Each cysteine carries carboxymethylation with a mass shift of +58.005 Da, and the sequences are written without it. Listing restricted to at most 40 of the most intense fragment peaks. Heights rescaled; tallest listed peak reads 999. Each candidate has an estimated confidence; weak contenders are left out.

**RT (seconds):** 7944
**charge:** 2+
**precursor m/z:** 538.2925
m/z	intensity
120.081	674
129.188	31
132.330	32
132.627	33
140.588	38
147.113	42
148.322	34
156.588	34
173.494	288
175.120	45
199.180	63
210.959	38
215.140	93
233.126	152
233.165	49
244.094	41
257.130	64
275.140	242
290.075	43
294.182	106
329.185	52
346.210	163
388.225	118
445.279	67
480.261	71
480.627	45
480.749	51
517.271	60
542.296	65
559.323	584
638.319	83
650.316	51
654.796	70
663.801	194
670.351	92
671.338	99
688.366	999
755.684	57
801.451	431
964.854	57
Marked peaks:
147.11  y1
445.28  y4
559.32  y5
688.37  y6
801.45  y7
275.14  b2
388.23  b3
517.27  b4
542.30  y5-NH3
670.35  y6-H2O
671.34  y6-NH3
257.13  b2-H2O
244.09  int EN
120.08  immonium F
First choice: [+27.9949]-VFLENGQIK [0.85]
Modifications: formylation on the N-terminus; Molecular formula: C49H78N12O15; Theoretical neutral mass: 1074.5710 Da; Precursor error: -0.5 ppm; Bonds covered: 5 of 8; Order not shown by the fragments: V1-F2, G6-I8

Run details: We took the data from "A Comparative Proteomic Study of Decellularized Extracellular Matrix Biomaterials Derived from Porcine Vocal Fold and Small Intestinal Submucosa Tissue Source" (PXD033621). Organism of origin: Sus scrofa. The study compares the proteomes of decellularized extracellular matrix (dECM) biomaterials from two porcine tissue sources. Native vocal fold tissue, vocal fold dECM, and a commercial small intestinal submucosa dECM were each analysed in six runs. The sample: material: vocal fold; treatment: decellularized. The proteins were cleaved with trypsin. Data acquired on Orbitrap Fusion.